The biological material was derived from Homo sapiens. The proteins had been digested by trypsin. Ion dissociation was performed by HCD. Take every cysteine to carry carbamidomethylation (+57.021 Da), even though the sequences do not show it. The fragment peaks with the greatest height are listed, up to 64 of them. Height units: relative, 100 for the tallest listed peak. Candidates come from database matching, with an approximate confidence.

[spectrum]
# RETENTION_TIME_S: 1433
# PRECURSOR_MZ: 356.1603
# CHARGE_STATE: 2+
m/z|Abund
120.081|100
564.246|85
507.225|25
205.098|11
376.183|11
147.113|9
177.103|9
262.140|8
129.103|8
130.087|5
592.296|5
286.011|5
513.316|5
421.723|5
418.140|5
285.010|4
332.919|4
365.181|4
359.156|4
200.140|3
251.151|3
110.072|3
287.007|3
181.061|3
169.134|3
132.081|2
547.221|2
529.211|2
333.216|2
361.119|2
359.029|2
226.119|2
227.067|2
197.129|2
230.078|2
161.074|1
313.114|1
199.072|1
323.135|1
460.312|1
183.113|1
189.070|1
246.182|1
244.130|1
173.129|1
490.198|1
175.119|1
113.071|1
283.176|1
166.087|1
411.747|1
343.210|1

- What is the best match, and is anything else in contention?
  FGMNDK
Confidence in the match: firm

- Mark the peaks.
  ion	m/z
y1	147.113
y2	262.140
y3	376.183
y4	507.225
y5	564.246
b2	205.098
y1-H2O	129.103
y1-NH3	130.087
y2-H2O	244.130
y3-NH3	359.156
y4-NH3	490.198
y5-NH3	547.221
a2	177.103
int GM-CO	161.074
int GM	189.070
int ND	230.078
int MND	361.119
int GMND	418.140
Imm-F	120.081

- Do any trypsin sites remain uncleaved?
  None were missed.

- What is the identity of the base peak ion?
  At m/z 120.081 the ion is Imm-F, which denotes the immonium ion of phenylalanine.